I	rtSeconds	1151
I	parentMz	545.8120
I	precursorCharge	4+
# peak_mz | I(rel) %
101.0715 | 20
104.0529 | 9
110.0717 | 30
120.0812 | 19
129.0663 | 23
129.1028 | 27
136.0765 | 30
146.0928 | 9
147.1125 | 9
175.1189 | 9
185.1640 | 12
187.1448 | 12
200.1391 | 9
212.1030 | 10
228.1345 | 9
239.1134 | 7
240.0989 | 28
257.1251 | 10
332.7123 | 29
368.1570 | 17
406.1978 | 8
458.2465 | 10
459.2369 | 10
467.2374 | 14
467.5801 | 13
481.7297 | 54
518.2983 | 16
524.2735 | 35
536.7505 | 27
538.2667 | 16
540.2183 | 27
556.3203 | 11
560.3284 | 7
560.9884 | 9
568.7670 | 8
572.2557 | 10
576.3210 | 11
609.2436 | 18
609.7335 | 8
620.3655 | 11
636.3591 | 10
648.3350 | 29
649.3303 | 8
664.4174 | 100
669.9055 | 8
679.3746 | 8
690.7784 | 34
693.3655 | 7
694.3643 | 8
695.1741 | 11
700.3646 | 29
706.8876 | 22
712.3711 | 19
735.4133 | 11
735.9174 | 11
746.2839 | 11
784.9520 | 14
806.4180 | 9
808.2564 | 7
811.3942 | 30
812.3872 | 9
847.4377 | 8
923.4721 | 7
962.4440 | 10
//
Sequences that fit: {"QQQVQVMVKGPGHVPLGHLK": "90%"}
Molecular formula: C97H162N30O25S | Intensity explained: 41% | Backbone bonds with an ion: 9 of 19 | From protein: Phosphomethylpyrimidine synthase (SAMN02745219_03344, A0A1M6M6L5) | Location: 258-277 | Neutral mass: 2179.219 Da | Stretches of unproven order: Q3-Q5, G10-V14, P15-L16, G17-L19
Peak identities: 101.07 a1; 104.05 immonium M; 110.07 immonium H; 129.10 y1-H2O; 147.11 y1; 212.10 internal GPG; 239.11 b2-H2O; 240.10 b2-NH3; 257.13 b2; 332.71 y6(2+); 368.16 b3-NH3; 458.25 internal VQVM; 556.32 y11(2+); 576.32 b16(3+); 620.37 y12(2+); 664.42 y6; 669.91 y13(2+); 693.37 b6-H2O; 694.36 b6-NH3; 700.36 b13-H2O(2+); 735.41 y14(2+); 735.92 y14(2+) isotope; 784.95 y15(2+); 923.47 b8-H2O

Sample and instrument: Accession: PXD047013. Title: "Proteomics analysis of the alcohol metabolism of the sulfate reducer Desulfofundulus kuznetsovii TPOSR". Sample origin: Desulfofundulus sp. TPOSR. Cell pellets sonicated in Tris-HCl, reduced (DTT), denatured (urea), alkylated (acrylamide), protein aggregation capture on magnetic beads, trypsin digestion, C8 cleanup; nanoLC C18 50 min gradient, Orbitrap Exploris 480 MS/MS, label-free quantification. Experimental condition: strain: TPOSR (DSM 110707); genome: GCF_011393055.1; material: cells; treatment: lactate (20 mM) as electron donor; time: mid-exponential phase. Proteolysis was carried out with trypsin. The fragmentation method was HCD, and the measurements were made on Orbitrap Exploris 480.